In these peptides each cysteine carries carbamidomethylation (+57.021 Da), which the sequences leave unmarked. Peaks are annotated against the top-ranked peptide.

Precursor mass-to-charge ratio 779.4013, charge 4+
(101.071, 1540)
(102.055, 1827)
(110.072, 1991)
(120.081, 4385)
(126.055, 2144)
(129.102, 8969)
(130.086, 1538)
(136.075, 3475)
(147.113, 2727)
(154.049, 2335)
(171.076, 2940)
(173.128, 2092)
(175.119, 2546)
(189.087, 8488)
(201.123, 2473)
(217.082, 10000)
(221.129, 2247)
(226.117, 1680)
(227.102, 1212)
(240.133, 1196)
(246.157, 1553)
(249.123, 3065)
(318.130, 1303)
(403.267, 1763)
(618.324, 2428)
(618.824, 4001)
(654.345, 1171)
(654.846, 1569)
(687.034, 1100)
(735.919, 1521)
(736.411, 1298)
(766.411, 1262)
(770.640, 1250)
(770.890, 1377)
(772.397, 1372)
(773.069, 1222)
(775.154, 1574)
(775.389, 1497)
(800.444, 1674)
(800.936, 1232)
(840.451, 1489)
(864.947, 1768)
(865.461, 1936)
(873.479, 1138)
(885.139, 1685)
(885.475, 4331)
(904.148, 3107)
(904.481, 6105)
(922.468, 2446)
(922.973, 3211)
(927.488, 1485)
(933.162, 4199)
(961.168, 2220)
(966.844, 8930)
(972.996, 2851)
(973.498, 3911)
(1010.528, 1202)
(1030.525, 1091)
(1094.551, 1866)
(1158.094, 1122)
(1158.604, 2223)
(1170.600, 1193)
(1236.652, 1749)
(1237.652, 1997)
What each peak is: 147.113 = y1 | 403.267 = y3 | 735.919 = y12(2+) | 800.444 = y13(2+) | 864.947 = y14(2+) | 922.468 = y15(2+) | 972.996 = y16(2+) | 1158.094 = y19(2+) | 772.397 = y19(3+) | 885.139 = y22(3+) | 904.148 = y23(3+) | 933.162 = y24(3+) | 966.844 = y25(3+) | 217.082 = b2 | 318.130 = b3 | 1170.600 = b11 | 129.102 = y1-18 | 130.086 = y1-17 | 189.087 = a2 | 775.154 = parent-17(4+) | 101.071 = imm Q | 102.055 = imm E | 885.475 = y22(3+) isotope | 904.481 = y23(3+) isotope | 922.973 = y15(2+) isotope | 973.498 = y16(2+) isotope | 1158.604 = y19(2+) isotope
Possible sequences:
- SETSGPQIKELTDEEAERLQLEIDQKK | 0.90
Calculated mass: 3113.5728 Da
Backbone bonds with an ion: 12 of 26
Source protein: Nuclear migration protein nudC (NUDC, Q9Y266)

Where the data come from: Sample origin: Homo sapiens. Sample details: material: cell line; strain: OVCA433. Peptides were generated by digestion with trypsin. Tandem mass spectra were obtained by HCD.